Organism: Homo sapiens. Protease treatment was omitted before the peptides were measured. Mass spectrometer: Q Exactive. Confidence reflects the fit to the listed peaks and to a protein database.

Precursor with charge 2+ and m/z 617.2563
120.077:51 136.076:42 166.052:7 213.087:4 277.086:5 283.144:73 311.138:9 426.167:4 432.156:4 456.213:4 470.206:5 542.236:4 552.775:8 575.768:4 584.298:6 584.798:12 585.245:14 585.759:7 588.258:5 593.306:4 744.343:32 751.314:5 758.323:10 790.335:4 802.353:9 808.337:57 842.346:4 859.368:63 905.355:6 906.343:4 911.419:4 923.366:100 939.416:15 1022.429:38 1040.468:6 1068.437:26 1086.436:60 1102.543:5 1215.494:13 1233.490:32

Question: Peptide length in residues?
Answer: 9 residues long.

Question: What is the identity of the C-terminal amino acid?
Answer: Methionine, written M.

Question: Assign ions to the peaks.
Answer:
m/z 166.052: y1
m/z 432.156: y3
m/z 588.258: y4
m/z 751.314: y5
m/z 808.337: y6
m/z 923.366: y7
m/z 1086.436: y8
m/z 311.138: b2
m/z 426.167: b3
m/z 802.353: b6
m/z 939.416: b7
m/z 470.206: b7 2+
m/z 1068.437: b8
m/z 277.086: y2-H2O
m/z 744.343: y6-CH4SO
m/z 790.335: y6-H2O
m/z 859.368: y7-CH4SO
m/z 905.355: y7-H2O
m/z 906.343: y7-NH3
m/z 1022.429: y8-CH4SO
m/z 283.144: a2
m/z 911.419: a7
m/z 1233.490: precursor
m/z 136.076: Y immonium

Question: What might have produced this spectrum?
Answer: FYDGYRHEM(ox) (prob. 99%)

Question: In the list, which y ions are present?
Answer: y1, y3, y4, y5, y6, y7 and y8.

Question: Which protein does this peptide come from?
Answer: 6-phosphogluconate dehydrogenase, decarboxylating (PGD, P52209), residues 429 to 437.

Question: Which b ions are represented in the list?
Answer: b2, b3, b6, b7 and b8.

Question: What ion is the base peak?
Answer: Ion y7 is the peak at m/z 923.366: the last 7 residues (DGYRHEM), charge 1+.